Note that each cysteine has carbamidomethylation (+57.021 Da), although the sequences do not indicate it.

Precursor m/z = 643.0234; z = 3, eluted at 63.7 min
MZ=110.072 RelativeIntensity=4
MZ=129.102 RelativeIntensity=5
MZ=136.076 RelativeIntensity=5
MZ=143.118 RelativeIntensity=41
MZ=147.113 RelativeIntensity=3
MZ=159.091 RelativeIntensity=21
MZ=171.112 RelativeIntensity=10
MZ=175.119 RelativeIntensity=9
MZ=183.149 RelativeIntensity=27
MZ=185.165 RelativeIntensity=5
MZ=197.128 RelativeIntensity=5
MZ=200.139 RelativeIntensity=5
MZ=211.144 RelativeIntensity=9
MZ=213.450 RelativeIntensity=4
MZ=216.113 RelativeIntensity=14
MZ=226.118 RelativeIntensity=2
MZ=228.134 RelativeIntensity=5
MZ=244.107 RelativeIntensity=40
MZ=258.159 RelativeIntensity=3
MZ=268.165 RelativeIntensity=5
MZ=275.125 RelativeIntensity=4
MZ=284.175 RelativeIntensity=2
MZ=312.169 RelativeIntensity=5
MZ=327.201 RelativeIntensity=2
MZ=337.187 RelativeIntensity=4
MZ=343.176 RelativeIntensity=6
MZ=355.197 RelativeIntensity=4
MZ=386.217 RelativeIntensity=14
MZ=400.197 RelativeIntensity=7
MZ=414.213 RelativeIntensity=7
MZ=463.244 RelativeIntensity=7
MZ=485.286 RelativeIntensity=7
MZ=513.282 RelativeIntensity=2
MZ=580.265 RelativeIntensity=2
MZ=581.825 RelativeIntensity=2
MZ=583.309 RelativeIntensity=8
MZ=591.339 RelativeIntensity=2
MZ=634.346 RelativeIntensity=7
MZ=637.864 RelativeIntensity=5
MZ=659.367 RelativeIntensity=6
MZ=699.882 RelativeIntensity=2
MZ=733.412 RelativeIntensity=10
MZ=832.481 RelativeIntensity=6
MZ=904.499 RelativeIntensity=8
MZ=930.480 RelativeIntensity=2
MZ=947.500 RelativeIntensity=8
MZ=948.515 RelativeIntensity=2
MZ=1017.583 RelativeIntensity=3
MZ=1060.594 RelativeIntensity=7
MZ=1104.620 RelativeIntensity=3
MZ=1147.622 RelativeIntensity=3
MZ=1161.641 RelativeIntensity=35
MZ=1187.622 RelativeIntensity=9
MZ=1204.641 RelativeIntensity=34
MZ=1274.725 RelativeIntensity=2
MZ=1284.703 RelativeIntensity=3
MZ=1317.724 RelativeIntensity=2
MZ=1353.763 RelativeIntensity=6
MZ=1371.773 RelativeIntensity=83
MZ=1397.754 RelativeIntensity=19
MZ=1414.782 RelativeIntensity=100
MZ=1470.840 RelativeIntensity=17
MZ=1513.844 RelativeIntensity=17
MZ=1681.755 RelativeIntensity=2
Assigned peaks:
m/z 175.12: y1 +R
m/z 463.24: y3 +CK
m/z 634.35: y4 +K(+43.01)
m/z 733.41: y5 +V
m/z 832.48: y6 +V
m/z 947.50: y7 +D
m/z 1060.59: y8 +L
m/z 1147.62: y9 +S
m/z 1204.64: y10 +G
m/z 1317.72: y11 +I
m/z 659.37: y11^2
m/z 1414.78: y12 +P
m/z 1513.84: y13 +V
m/z 171.11: b2 +GI
m/z 228.13: b3 +G
m/z 414.21: b4 +W
m/z 513.28: b5 +V
m/z 930.48: y7-NH3
m/z 1187.62: y10-NH3
m/z 1397.75: y12-NH3
m/z 143.12: a2
m/z 200.14: a3
m/z 386.22: a4
m/z 485.29: a5
m/z 183.15: int(PI-CO)
m/z 197.13: int(VP)
m/z 211.14: int(PI)
m/z 216.11: int(GW-CO)
m/z 244.11: int(GW)
m/z 268.17: int(PIG)
m/z 343.18: int(GWV)
m/z 355.20: int(PIGS)
m/z 583.31: int(PIGSLD)
m/z 159.09: imm W
Putative IDs:
* GIGWVPIGSLDVVK(+43.01)CKR [85%]
* another sequence or form [15%]
Precursor mass error: -1.3 ppm | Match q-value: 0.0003 | Source protein: Nebulin (Neb, A0A571BF58) | Organism: Mus musculus | Precursor neutral mass: 1926.048 Da | Stretches of unproven order: G1-I2, C15-K16

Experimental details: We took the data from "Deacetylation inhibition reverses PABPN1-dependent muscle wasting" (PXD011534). The sample under study is from Mus musculus. Conditions of this sample: genotype: PABPN1 knockdown (shRNA); extract: acetyl-lysine peptide enrichment. The digestion used trypsin. MS/MS acquired on Q Exactive.